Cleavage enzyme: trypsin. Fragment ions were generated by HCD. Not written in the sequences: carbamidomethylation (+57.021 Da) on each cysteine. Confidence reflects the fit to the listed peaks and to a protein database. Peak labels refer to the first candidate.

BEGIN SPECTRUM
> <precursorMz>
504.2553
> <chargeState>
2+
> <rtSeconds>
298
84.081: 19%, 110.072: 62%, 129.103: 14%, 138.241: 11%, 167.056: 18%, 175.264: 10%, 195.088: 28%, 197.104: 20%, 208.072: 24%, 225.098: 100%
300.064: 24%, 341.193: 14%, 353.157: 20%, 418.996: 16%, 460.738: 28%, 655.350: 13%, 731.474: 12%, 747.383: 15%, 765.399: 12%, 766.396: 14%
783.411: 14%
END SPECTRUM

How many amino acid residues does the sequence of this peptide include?
The peptide has 9 residues.

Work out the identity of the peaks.
b2 (225.10) | immonium H (110.07) | y8^2 (460.74) | GH internal (195.09) | a2 (197.10) | b3 (353.16) | immonium K-NH3 (84.08) | y7 (783.41) | y1-H2O (129.10) | y3 (341.19) | y6 (655.35) | y7-H2O (765.40)

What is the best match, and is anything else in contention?
SHQTNVGHK, near certain, 99%

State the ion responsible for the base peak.
Identity of m/z 225.098: b2 - the first 2 residues (SH), charge 1+.

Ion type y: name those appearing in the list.
y3, y6, y7 and y8.

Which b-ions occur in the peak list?
b2 and b3.